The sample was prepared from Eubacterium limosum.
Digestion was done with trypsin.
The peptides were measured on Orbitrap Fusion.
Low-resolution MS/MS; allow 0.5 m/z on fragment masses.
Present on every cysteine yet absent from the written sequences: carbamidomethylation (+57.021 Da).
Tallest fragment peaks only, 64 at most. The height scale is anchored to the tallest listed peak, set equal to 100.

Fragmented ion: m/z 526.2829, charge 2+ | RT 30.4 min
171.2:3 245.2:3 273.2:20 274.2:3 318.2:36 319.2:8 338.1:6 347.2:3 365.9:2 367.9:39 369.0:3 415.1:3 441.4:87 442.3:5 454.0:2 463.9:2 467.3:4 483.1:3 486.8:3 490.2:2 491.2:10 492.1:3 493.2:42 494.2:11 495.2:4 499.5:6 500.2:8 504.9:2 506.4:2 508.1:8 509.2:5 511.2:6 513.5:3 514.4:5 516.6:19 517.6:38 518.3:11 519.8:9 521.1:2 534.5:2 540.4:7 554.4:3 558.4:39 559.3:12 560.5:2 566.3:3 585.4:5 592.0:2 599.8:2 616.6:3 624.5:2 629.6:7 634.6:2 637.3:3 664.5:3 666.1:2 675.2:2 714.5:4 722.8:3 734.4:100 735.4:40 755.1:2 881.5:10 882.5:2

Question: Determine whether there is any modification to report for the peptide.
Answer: No, there is none to report.

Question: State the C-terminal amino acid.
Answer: Arginine, R.

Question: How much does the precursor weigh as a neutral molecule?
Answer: A neutral mass of 1050.551 Da follows from (m/z − 1.00728) × 2.

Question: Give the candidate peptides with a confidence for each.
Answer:
- GLFPAVEYR - near certain

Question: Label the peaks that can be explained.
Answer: 338.1 = y2; 467.3 = y3; 566.3 = y4; 637.3 = y5; 734.4 = y6; 367.9 = y6++; 881.5 = y7; 441.4 = y7++; 171.2 = b2; 318.2 = b3; 585.4 = b6; 714.5 = b7; 517.6 = p-H2O++; 735.4 = y6 13C; 882.5 = y7 13C

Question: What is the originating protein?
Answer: Class I SAM-dependent methyltransferase (PTZ04_19800, A0ABT5UY60), residues 197 to 205 (not unique: other genes encoding it, 2).